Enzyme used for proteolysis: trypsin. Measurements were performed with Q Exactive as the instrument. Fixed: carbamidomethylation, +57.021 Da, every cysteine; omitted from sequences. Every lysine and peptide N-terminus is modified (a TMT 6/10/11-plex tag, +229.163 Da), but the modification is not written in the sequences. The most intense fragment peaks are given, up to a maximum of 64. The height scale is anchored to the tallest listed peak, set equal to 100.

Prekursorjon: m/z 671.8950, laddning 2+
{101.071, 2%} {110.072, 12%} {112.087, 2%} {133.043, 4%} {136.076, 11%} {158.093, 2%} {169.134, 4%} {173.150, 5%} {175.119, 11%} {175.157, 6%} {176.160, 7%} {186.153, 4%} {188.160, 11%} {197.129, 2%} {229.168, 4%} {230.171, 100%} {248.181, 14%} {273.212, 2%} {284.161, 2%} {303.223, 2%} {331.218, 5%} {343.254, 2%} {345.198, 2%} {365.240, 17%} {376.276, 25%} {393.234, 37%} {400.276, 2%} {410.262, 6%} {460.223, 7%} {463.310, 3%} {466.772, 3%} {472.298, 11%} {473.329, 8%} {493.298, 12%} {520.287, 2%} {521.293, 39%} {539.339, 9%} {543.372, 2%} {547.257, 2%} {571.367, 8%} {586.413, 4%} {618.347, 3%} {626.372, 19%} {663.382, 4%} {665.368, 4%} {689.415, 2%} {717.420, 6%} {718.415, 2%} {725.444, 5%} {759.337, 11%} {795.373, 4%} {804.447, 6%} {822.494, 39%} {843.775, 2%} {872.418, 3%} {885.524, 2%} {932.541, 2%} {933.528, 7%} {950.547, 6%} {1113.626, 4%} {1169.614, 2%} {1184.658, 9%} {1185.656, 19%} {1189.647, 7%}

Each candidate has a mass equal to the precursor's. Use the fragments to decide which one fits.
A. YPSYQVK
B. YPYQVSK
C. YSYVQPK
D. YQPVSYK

D, peptide YQPVSYK.

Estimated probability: 0.99
Peaks accounted for:
376.276: y1
539.339: y2
626.372: y3
725.444: y4
822.494: y5
950.547: y6
393.234: b1
521.293: b2
618.347: b3
717.420: b4
804.447: b5
932.541: y6-18
933.528: y6-17
466.772: y6-18^2
365.240: a1
493.298: a2
689.415: a4
663.382: p-17^2
169.134: internal-PV-28
197.129: internal-PV
284.161: internal-PVS
101.071: immonium Q
136.076: immonium Y
230.171: tag ion
Likely co-fragmented peptide: DDSPDLPK [z=2] - b2 460.223, y2 473.329, b3 547.257, y3 586.413, b5 759.337, b6 872.418, y6 885.524